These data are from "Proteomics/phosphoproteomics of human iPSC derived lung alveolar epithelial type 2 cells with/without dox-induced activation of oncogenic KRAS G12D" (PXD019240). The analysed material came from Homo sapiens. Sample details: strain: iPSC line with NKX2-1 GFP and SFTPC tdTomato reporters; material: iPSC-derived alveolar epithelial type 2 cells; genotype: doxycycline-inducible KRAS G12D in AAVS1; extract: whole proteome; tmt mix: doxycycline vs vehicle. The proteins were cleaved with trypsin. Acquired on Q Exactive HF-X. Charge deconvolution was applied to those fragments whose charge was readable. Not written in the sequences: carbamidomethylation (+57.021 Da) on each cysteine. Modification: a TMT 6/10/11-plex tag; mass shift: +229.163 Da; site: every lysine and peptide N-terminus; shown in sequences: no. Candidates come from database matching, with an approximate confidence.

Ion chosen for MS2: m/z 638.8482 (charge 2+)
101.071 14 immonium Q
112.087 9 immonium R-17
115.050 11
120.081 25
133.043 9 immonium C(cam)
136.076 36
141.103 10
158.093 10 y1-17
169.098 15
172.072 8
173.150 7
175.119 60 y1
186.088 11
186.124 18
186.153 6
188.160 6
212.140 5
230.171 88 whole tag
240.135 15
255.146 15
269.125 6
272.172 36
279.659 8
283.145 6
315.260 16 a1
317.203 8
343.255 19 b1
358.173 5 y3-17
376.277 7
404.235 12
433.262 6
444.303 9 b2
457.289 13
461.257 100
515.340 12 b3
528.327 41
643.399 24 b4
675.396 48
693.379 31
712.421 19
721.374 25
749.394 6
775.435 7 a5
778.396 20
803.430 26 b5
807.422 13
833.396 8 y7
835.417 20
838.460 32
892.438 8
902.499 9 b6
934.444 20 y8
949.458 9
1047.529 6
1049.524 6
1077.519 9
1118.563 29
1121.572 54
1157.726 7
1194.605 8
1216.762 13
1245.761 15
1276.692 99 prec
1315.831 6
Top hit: LTAQCVAER
Certainty: 99%
PTMs: only the fixed ones | Theoretical neutral mass: 1275.6808 Da | Mass error: +0.8 ppm | Cleavages seen: 7 of 8 | From protein: TGF-beta receptor type-2 (TGFBR2, P37173) | Species: Homo sapiens | Measured neutral mass: 1275.682 Da | Order not fixed by the main ion series: A7-E8